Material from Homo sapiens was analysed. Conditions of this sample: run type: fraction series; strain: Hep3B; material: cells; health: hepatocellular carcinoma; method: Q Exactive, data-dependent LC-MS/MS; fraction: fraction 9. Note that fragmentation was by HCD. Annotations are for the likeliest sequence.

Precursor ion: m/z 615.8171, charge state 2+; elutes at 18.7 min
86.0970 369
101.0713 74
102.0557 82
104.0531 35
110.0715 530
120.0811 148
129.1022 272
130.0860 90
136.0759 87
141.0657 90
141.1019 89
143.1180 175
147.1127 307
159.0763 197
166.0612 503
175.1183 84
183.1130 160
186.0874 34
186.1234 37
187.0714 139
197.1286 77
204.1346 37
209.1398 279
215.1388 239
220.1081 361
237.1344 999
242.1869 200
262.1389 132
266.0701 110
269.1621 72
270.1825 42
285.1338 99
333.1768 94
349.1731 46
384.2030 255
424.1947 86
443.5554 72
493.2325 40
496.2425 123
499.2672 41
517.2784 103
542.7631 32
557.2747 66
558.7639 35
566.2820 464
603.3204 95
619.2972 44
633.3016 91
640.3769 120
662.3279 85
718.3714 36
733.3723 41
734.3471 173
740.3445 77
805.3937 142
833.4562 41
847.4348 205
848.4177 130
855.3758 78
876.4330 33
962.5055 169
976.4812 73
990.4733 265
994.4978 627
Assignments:
86.0970: immonium L/I
110.0715: immonium H
120.0811: immonium F
129.1022: y1-H2O
130.0860: y1-NH3
136.0759: immonium Y
147.1127: y1
159.0763: int. AD-CO
187.0714: int. AD
197.1286: int. LT-H2O
209.1398: a2
215.1388: int. LT
237.1344: b2
262.1389: y2
285.1338: int. HF
333.1768: y3
384.2030: b3
496.2425: y4
499.2672: int. HFLT
542.7631: b9^2
557.2747: y9-H2O^2
566.2820: y9^2
633.3016: y5
734.3471: y6
847.4348: y7
976.4812: y8-H2O
994.4978: y8
Leading candidate: VHFLTHYADK (prob. 99%)
Mods: none | Error: +0.3 ppm | Intensity explained: 61% | Organism: Homo sapiens | Precursor neutral mass: 1229.620 Da | Order not fixed by the main ion series: none